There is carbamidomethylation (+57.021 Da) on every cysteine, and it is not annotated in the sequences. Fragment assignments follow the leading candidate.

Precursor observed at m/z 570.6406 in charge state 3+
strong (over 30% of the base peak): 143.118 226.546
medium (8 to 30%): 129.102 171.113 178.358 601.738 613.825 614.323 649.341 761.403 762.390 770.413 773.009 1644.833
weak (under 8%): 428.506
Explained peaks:
ion	m/z
y11²⁺	613.825
y12²⁺ +A	649.341
y14²⁺ +EL	770.413
b2 +GI	171.113
y1-H2O	129.102
y14-H2O²⁺	761.403
a2	143.118
y11²⁺ M+1	614.323
Proposed peptide: GIELAHEEKGTVLGEK
Assignment confidence: about even
Also possible: none
Observed mass: 1708.900 Da

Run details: Derived from Fervidobacterium changbaicum. Recorded for this sample: strain: CBS-1; genome: CP026721. The sample was digested using trypsin. Acquired on Orbitrap Exploris 480.